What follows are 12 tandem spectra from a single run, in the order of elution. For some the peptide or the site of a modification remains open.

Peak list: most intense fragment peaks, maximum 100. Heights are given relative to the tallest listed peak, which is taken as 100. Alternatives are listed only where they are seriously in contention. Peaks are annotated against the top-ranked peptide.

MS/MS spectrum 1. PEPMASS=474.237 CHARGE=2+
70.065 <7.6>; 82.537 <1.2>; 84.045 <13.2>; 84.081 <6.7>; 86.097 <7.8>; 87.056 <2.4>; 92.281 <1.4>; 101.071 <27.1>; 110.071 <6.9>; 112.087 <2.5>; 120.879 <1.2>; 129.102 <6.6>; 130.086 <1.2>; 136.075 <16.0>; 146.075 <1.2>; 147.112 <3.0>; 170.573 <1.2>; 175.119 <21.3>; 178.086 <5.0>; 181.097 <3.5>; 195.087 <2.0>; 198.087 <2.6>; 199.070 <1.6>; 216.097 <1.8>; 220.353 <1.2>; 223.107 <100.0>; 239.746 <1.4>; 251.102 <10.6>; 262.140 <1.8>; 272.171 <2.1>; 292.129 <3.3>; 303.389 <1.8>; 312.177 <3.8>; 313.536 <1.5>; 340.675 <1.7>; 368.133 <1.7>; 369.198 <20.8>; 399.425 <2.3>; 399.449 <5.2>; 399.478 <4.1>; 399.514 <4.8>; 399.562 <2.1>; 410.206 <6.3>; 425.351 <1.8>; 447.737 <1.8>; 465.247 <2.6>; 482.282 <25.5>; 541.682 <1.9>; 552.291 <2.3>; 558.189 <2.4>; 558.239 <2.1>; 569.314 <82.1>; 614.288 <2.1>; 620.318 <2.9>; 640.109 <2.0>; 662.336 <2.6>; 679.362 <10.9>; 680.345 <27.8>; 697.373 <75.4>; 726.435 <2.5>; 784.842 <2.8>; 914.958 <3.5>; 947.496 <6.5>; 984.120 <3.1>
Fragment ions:
- 175.119: y1+
- 312.177: y2+
- 369.198: y3+
- 482.282: y4+
- 569.314: y5+
- 697.373: y6+
- 251.102: b2+
- 552.291: y5-NH3+
- 679.362: y6-H2O+
- 680.345: y6-NH3+
- 340.675: y6-NH3++
- 223.107: a2+
- 195.087: internal GH
- 198.087: internal QS-H2O
- 216.097: internal QS
- 292.129: internal YQ
- 84.045: imm. Q-NH3
- 86.097: imm. L/I
- 101.071: imm. Q
- 110.071: imm. H
- 112.087: imm. R-NH3
- 136.075: imm. Y
Possible peptides: {"SYQSLGHR": "99%"}
Formula: C40H62N14O13 | Matched intensity: 79% | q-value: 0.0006

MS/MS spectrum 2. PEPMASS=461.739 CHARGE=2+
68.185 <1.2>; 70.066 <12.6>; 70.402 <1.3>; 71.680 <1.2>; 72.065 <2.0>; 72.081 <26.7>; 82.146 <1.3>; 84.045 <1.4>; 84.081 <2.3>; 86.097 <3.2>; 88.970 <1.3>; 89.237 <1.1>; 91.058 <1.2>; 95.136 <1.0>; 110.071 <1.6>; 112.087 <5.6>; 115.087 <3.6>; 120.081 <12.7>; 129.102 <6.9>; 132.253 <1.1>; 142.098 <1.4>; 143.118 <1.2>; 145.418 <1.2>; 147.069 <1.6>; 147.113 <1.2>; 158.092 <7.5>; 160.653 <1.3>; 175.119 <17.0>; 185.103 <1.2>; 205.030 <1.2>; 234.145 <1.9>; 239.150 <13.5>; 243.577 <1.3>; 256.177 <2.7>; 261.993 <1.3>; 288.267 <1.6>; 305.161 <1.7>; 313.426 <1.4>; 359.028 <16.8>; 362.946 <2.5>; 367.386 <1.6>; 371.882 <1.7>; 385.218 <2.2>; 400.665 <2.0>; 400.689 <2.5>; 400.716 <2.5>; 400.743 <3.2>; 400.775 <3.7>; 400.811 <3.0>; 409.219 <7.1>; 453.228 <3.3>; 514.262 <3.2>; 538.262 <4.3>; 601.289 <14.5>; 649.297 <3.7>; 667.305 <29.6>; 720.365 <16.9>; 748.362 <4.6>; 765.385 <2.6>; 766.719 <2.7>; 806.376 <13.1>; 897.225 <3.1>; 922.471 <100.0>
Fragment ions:
- 175.119: y1+
- 409.219: y3+
- 538.262: y4+
- 667.305: y5+
- 256.177: b2+
- 385.218: b3+
- 514.262: b4+
- 601.289: b5+
- 748.362: b6+
- 158.092: y1-NH3+
- 305.161: y2-NH3+
- 649.297: y5-H2O+
- 806.376: y6-NH3+
- 239.150: b2-NH3+
- 720.365: a6+
- 453.228: parent-NH3++
- 922.471: parent+
- 72.081: imm. V
- 84.045: imm. E-H2O
- 112.087: imm. R-NH3
- 120.081: imm. F
Possible peptides: {"VREESFR": "99%"}
Formula: C39H63N13O13 | Matched intensity: 73% | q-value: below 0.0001

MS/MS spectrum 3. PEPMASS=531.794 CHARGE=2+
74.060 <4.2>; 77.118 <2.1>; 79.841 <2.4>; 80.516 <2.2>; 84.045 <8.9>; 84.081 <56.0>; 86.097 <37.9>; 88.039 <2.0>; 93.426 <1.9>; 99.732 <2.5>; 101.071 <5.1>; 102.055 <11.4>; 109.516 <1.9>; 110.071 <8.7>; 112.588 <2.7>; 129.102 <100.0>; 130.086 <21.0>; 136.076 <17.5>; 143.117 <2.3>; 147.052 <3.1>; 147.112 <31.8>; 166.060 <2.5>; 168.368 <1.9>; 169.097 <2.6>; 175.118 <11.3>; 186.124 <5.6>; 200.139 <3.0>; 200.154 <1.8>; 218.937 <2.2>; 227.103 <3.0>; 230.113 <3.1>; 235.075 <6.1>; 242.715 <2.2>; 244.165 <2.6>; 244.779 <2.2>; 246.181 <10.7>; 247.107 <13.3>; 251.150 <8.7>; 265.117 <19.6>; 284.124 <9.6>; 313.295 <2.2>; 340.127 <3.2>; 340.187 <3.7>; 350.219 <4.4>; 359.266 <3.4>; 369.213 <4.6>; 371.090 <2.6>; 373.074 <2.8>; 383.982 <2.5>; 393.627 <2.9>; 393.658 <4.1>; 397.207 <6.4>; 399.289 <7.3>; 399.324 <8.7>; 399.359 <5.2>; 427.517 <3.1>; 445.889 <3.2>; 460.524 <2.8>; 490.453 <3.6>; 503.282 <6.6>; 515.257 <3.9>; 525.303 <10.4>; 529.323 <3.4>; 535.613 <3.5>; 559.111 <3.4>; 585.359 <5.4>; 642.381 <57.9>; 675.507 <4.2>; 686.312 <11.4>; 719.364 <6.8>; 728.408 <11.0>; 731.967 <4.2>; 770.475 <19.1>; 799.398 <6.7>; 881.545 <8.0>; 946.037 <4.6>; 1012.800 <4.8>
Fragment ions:
- 147.112: y1+
- 246.181: y2+
- 359.266: y3+
- 585.359: y5+
- 642.381: y6+
- 770.475: y7+
- 129.102: y1-H2O+
- 130.086: y1-NH3+
- 686.312: b6-H2O+
- 799.398: b7-H2O+
- 102.055: a1+
- 265.117: a2+
- 284.124: internal GPE
- 340.187: internal PEI
- 397.207: internal GPEI
- 84.045: imm. E-H2O
- 84.081: imm. K-NH3
- 86.097: imm. L/I
- 136.076: imm. Y
Possible peptides: {"EYKGPEIVK": "99%"}
Formula: C49H79N11O15 | Matched intensity: 64% | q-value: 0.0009

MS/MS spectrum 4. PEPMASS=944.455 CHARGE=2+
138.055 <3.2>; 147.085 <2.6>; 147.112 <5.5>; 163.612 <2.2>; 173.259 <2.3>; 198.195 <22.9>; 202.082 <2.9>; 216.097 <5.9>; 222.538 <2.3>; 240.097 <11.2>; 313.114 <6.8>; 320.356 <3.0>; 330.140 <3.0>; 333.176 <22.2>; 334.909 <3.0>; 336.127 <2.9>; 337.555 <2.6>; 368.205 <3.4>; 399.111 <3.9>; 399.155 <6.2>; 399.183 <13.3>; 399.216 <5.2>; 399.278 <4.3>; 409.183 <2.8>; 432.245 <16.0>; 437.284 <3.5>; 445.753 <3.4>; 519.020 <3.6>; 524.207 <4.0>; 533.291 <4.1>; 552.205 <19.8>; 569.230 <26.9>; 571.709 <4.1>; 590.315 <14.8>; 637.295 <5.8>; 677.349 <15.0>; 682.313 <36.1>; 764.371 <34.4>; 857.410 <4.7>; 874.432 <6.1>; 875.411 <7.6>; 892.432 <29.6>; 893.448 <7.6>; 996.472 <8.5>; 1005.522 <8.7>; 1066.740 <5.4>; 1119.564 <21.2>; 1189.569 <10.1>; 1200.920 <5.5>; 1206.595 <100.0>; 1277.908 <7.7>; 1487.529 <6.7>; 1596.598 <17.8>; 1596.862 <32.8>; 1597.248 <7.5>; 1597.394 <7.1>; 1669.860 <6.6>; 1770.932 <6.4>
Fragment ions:
- 147.112: y1+
- 333.176: y3+
- 432.245: y4+
- 533.291: y5+
- 590.315: y6+
- 677.349: y7+
- 764.371: y8+
- 892.432: y9+
- 1005.522: y10+
- 1119.564: y11+
- 1206.595: y12+
- 240.097: b2+
- 569.230: b5+
- 682.313: b6+
- 996.472: b9+
- 874.432: y9-H2O+
- 875.411: y9-NH3+
- 1189.569: y12-NH3+
- 552.205: b5-NH3+
- 202.082: internal SN
- 216.097: internal TN
- 330.140: internal TNN
Possible peptides: {"(pyro)-QQTNNISNIQSSGTVGEK": "99%"}
Formula: C76H126N24O32 | Matched intensity: 64% | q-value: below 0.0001

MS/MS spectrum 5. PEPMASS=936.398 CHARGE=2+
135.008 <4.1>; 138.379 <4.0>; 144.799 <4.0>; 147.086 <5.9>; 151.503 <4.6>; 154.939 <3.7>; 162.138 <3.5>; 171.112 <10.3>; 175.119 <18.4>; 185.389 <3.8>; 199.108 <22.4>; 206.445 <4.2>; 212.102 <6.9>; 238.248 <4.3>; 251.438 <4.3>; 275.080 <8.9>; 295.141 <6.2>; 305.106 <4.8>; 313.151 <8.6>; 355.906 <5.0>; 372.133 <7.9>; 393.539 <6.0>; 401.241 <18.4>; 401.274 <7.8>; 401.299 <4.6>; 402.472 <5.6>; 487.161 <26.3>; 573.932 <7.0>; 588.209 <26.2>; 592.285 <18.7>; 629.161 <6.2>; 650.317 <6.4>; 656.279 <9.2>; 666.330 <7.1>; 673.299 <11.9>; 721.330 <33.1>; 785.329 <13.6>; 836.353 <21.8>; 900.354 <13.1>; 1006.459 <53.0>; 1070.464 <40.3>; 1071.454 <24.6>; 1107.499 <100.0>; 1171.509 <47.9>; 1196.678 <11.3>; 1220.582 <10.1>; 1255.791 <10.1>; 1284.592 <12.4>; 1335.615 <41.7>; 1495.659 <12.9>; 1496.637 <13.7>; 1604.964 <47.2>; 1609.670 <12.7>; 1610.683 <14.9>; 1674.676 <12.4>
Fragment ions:
- 175.119: y1+
- 656.279: y5+
- 785.329: y6+
- 900.354: y7+
- 1070.464: y9+
- 1171.509: y10+
- 1284.592: y11+
- 199.108: b2+
- 313.151: b3+
- 588.209: b5+
- 592.285: y5-CH4SO+
- 721.330: y6-CH4SO+
- 836.353: y7-CH4SO+
- 1006.459: y9-CH4SO+
- 1335.615: y12-CH4SO+
- 1495.659: y13-CH4SO+
- 295.141: b3-H2O+
- 171.112: a2+
- 372.133: internal PNC(cam)
- 487.161: internal PNC(cam)D
Possible peptides: {"TPNC(cam)DITGLDEGNM(ox)YR": "99%"}
Formula: C75H118N22O30S2 | Matched intensity: 52% | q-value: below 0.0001

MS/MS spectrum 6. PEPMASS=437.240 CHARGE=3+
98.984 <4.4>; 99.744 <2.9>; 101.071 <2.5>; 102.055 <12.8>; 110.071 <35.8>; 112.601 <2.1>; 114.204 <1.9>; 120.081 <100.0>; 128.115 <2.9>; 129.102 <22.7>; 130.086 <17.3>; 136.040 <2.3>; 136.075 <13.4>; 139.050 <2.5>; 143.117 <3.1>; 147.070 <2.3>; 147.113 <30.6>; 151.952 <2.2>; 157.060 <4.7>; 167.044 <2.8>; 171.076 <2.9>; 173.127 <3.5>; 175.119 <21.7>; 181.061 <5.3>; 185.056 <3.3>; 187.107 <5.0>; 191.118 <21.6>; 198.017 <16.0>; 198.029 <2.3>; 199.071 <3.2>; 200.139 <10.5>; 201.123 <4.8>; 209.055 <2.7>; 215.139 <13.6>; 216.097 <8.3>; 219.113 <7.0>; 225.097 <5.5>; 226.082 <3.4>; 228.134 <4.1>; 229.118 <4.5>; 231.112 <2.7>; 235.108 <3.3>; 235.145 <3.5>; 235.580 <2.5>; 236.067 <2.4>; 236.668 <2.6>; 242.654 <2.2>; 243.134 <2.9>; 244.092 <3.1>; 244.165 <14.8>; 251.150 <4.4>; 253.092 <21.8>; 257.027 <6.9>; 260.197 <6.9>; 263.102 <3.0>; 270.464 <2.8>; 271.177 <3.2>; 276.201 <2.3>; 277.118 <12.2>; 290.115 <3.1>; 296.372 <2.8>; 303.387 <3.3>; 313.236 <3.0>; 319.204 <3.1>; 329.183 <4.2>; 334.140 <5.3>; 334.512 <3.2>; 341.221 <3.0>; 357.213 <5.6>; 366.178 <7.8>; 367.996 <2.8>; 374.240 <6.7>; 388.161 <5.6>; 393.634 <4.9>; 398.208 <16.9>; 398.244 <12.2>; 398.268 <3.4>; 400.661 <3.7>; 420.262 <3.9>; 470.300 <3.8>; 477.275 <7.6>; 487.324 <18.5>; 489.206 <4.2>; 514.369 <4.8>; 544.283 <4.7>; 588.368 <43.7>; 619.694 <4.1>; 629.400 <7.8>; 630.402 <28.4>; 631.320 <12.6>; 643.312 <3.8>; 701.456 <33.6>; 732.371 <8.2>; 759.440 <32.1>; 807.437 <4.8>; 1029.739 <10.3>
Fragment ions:
- 147.113: y1+
- 260.197: y2+
- 374.240: y3+
- 487.324: y4+
- 244.165: y4++
- 588.368: y5+
- 701.456: y6+
- 477.275: y8++
- 244.092: b2+
- 129.102: y1-H2O+
- 130.086: y1-NH3+
- 357.213: y3-NH3+
- 470.300: y4-NH3+
- 226.082: b2-H2O+
- 216.097: a2+
- 329.183: a3+
- 341.221: internal LNL
- 366.178: internal IDH
- 102.055: imm. E
- 110.071: imm. H
Possible peptides: {"NEIDHLTLNLK": "99%"}
Formula: C57H96N16O19 | Matched intensity: 34% | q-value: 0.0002

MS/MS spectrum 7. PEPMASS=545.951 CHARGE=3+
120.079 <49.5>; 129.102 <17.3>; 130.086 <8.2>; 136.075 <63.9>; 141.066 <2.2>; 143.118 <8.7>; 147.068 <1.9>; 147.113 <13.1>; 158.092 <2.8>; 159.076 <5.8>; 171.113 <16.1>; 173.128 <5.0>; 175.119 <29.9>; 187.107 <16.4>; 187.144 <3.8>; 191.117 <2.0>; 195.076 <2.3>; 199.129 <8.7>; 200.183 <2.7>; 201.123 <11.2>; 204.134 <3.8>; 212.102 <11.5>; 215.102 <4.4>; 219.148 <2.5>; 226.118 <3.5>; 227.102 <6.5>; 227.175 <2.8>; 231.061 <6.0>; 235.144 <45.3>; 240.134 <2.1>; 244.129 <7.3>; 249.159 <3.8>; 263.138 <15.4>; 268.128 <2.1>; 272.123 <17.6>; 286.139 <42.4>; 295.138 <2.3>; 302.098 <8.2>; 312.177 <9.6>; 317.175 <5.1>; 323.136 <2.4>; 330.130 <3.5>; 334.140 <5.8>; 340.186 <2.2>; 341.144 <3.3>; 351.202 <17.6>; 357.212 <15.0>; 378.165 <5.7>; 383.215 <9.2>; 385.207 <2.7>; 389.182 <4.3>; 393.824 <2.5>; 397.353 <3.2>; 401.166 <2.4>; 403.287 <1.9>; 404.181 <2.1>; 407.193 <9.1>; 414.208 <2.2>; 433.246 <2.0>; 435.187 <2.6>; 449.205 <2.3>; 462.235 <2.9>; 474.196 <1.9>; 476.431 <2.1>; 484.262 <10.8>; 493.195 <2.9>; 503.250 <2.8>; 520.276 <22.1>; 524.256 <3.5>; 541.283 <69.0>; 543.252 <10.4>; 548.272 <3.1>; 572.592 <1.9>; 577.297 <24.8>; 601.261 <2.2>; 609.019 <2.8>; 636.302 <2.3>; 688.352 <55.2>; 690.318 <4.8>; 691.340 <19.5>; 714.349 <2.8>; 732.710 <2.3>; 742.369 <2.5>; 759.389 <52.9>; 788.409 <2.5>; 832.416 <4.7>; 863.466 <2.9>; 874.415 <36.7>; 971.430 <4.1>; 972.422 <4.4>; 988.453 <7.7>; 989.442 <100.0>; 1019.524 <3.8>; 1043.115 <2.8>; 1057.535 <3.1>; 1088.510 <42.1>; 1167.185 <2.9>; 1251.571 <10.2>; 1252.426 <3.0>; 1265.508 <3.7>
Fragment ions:
- 147.113: y1+
- 204.134: y2+
- 351.202: y3+
- 577.297: y5+
- 691.340: y6+
- 244.129: b2+
- 407.193: b3+
- 520.276: b4+
- 832.416: b7+
- 129.102: y1-H2O+
- 130.086: y1-NH3+
- 187.107: y2-NH3+
- 462.235: y4-H2O+
- 688.352: y12-NH3++
- 226.118: b2-H2O+
- 227.102: b2-NH3+
- 389.182: b3-H2O+
- 503.250: b4-NH3+
- 714.349: b6-NH3+
- 323.136: internal NPE-H2O
- 334.140: internal EFG
- 341.144: internal NPE
- 120.079: imm. F
- 136.075: imm. Y
Possible peptides: {"DKYLPNTLNPEFGK": "99%"}
Formula: C75H114N18O23 | Matched intensity: 33% | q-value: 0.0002

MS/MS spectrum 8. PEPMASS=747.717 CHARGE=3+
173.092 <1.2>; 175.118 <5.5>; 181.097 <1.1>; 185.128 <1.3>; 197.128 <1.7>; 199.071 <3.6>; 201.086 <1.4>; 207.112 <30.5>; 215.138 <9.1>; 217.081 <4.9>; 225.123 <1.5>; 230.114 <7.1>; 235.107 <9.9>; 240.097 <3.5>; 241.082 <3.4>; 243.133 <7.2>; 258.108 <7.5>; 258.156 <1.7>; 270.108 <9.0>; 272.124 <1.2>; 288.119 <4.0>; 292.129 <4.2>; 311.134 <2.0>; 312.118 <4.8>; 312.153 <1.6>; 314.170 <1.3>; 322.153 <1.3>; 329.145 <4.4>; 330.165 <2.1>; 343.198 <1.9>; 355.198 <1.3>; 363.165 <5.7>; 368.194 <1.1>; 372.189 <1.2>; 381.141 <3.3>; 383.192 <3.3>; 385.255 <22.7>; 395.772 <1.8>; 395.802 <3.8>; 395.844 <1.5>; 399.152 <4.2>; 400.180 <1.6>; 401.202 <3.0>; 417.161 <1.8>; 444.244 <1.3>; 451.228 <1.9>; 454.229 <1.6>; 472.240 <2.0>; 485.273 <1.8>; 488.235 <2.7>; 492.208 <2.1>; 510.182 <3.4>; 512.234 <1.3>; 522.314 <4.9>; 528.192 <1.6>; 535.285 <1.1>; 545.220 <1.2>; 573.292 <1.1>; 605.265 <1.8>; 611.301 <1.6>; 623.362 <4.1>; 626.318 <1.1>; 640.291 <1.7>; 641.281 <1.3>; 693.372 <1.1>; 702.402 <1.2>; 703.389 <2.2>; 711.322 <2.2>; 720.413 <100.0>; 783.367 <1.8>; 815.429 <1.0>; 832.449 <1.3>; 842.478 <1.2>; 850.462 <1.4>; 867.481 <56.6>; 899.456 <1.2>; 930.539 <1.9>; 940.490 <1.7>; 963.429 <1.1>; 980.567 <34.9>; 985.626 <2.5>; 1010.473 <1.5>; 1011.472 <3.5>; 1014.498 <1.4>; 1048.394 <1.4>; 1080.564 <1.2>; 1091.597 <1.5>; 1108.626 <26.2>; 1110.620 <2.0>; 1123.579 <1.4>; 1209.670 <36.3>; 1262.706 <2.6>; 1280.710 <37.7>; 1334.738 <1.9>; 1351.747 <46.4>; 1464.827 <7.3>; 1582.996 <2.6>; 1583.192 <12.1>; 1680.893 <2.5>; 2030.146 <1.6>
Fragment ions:
- 175.118: y1+
- 322.153: y2+
- 605.265: y5+
- 243.133: b2+
- 611.301: b6+
- 867.481: b17++
- 258.156: y2-CH4SO+
- 225.123: b2-H2O+
- 215.138: a2+
Possible peptides: {"ELVPGDIVEVSVGDKVPADM(ox)R": "90%"}
Formula: C96H161N25O34S | Matched intensity: 13% | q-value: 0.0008
Another precursor seems to contribute: AYQEASEIAATQLFPTHPIR (3+, m/z 748.39): b2+ 235.107, b3+ 363.165, y3+ 385.255, b4+ 492.208, y4+ 522.314, y5+ 623.362, y6+ 720.413, y8+ 980.567, y9+ 1108.626, y10+ 1209.670, y11+ 1280.710, y12+ 1351.747, y13+ 1464.827, y15+ 1680.893

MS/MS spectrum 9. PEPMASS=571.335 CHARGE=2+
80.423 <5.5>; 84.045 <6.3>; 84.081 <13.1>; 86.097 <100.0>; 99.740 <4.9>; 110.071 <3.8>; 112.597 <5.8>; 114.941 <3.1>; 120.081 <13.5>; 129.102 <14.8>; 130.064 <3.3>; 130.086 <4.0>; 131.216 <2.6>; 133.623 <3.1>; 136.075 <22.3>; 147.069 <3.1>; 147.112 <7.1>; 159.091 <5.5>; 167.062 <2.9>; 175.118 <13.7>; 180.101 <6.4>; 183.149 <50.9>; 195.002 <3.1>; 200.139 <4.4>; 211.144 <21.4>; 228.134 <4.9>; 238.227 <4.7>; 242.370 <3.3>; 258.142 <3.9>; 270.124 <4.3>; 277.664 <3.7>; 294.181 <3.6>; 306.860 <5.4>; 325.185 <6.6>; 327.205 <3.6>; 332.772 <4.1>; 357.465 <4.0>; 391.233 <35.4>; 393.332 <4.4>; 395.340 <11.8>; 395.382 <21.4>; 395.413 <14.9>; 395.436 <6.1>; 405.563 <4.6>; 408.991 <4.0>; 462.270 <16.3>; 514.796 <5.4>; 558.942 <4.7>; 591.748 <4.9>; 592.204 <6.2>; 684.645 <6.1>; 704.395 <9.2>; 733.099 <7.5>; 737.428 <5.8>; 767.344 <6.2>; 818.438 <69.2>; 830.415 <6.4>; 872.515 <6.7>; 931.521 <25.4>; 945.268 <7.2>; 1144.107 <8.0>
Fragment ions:
- 147.112: y1+
- 294.181: y2+
- 391.233: y3+
- 462.270: y4+
- 704.395: y6+
- 818.438: y7+
- 931.521: y8+
- 211.144: b2+
- 129.102: y1-H2O+
- 130.086: y1-NH3+
- 183.149: a2+
- 200.139: internal IN-CO
- 228.134: internal IN
- 325.185: internal PIN
- 84.045: imm. E-H2O
- 84.081: imm. K-NH3
- 86.097: imm. L/I
- 120.081: imm. F
Possible peptides: {"LPINLEAPFK": "99%"}
Formula: C55H88N12O14 | Matched intensity: 60% | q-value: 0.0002

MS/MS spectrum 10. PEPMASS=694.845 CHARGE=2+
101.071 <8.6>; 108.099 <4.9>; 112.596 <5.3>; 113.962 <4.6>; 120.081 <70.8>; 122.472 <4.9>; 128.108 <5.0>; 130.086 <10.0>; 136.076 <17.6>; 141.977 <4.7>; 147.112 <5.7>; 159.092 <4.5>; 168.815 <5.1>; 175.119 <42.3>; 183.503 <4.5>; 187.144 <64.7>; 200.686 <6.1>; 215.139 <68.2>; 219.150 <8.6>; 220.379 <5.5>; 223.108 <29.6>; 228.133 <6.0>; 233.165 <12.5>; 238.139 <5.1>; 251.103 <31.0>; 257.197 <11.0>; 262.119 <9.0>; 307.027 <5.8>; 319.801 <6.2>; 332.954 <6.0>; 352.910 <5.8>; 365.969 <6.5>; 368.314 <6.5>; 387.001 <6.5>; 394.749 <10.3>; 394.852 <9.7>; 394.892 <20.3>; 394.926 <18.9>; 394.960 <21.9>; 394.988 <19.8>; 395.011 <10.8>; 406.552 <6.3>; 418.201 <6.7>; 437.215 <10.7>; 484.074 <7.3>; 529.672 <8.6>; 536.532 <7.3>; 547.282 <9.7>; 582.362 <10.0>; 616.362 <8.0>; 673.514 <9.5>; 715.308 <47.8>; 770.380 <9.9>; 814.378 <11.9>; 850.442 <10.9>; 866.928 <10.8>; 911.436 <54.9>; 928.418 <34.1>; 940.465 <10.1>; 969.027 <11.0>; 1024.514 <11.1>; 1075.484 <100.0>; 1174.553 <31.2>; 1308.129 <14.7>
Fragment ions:
- 175.119: y1+
- 437.215: y3+
- 715.308: y5+
- 814.378: y6+
- 928.418: y7+
- 1075.484: y8+
- 1174.553: y9+
- 215.139: b2+
- 187.144: a2+
- 262.119: internal FN
- 120.081: imm. F
- 136.076: imm. Y
Possible peptides: {"TLVFNVYDFDR": "99%"}
Formula: C65H93N15O19 | Matched intensity: 48% | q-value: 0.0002

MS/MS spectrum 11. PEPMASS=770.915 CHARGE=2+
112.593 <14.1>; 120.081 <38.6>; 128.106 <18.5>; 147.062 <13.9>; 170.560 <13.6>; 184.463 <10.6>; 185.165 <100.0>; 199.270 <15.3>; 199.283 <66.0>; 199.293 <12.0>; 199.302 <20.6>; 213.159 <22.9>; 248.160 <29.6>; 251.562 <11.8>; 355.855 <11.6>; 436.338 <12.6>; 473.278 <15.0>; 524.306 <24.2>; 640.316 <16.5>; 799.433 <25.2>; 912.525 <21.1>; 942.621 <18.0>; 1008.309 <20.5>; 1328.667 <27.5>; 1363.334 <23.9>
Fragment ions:
- 248.160: y2+
- 524.306: y4+
- 799.433: y6+
- 912.525: y7+
- 1328.667: y11+
- 213.159: b2+
- 185.165: a2+
- 120.081: imm. F
Possible peptides: {"VLGTEELFQYLTK": "90%"}
Formula: C72H113N15O22 | Matched intensity: 48% | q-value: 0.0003

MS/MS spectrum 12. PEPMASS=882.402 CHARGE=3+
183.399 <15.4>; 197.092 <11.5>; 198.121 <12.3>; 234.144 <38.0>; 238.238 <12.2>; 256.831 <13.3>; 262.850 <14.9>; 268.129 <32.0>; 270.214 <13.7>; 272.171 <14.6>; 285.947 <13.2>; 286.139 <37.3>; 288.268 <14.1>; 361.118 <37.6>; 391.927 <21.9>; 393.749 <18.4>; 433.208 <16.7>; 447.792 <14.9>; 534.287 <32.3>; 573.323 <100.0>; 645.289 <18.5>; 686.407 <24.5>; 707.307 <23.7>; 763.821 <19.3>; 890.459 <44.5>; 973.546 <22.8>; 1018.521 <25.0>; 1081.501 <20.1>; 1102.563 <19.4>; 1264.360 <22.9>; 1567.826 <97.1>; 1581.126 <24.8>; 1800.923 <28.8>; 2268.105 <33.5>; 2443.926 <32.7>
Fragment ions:
- 234.144: y2+
- 534.287: y5+
- 890.459: y8+
- 1018.521: y9+
- 361.118: b3+
Possible peptides: {"MNDATTQDFLDDFLQEQVNSVSK": "60%"}

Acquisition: Taxonomy: Schistosoma mansoni. Sample details: material: esophageal fragment of adult worm; time: adult, 45 days after mouse infection. The protease used was trypsin. Instrument = Q Exactive HF.